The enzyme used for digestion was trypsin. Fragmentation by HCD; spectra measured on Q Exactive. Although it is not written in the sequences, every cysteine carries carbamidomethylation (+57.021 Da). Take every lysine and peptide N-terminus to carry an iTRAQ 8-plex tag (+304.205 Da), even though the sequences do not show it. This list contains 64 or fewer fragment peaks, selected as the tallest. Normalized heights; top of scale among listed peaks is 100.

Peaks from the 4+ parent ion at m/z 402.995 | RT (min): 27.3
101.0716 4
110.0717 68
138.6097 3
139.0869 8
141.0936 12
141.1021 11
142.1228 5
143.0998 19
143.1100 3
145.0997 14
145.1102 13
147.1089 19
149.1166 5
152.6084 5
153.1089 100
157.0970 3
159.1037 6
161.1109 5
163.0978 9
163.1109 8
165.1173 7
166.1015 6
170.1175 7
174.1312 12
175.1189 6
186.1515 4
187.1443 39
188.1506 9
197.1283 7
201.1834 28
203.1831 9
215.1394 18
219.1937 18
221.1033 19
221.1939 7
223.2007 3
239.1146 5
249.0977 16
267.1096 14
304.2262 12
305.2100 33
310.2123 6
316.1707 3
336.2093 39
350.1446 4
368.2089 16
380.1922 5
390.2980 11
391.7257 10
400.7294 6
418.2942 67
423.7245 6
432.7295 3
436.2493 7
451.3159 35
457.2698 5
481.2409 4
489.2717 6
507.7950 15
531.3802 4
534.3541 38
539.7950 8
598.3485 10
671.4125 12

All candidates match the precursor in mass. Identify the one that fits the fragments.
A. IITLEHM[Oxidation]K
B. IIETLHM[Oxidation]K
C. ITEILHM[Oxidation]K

The answer is A, IITLEHM[Oxidation]K.

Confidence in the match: confident
What each peak is:
H immonium 110.0717
intact tag 305.2100
y3-CH4SO^2+ 336.2093
y3^2+ 368.2089
internal LEH 380.1922
a1 390.2980
y4-CH4SO^2+ 400.7294
b1 418.2942
y4-H2O^2+ 423.7245
y4^2+ 432.7295
y1 451.3159
y5-CH4SO^2+ 457.2698
internal TLEH 481.2409
y5^2+ 489.2717
y6-CH4SO^2+ 507.7950
b2 531.3802
y2-CH4SO 534.3541
y6^2+ 539.7950
y2 598.3485
y3-CH4SO 671.4125